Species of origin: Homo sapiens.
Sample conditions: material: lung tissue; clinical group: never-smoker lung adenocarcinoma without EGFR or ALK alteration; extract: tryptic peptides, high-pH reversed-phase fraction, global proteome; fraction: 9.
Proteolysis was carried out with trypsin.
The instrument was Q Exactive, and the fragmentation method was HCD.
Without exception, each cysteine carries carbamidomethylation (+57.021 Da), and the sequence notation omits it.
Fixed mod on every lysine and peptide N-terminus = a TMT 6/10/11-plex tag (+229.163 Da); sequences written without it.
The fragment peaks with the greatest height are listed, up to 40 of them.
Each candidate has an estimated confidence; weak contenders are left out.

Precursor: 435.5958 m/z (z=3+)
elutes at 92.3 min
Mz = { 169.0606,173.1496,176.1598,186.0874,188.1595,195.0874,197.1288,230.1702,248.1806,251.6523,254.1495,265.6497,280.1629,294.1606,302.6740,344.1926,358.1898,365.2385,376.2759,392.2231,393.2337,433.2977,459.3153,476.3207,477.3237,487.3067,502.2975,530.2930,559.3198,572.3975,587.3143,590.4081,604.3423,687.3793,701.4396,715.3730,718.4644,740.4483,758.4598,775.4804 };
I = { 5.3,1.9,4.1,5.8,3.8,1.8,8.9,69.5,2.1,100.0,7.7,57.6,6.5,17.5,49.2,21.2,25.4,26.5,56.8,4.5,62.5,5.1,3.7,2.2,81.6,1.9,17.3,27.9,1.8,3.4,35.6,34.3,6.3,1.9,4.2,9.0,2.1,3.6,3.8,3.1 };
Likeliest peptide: YHGQLTK
How sure: 99%
Next best: none
Modified residues: only the fixed ones
Molecular formula: C54[13C]8H99N13[15N]2O15
Precursor error: +0.1 ppm
Share of listed intensity explained: 70%
Bond coverage: 6 of 6
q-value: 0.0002
Protein match: Carnitine O-palmitoyltransferase 2, mitochondrial (CPT2, P23786)
Protein positions: 538-544
Protein's organism: Homo sapiens
Marked peaks:
ion	m/z
int. GQ	186.09
int. HG	195.09
cleaved tag	230.17
b2++	265.65
b3++	294.16
b4++	358.19
a1	365.24
y1	376.28
b1	393.23
y2-H2O	459.32
y2	477.32
a2	502.30
b2	530.29
a3	559.32
y3-H2O	572.40
b3	587.31
y3	590.41
a4	687.38
y4-NH3	701.44
b4	715.37
y4	718.46
y5-NH3	758.46
y5	775.48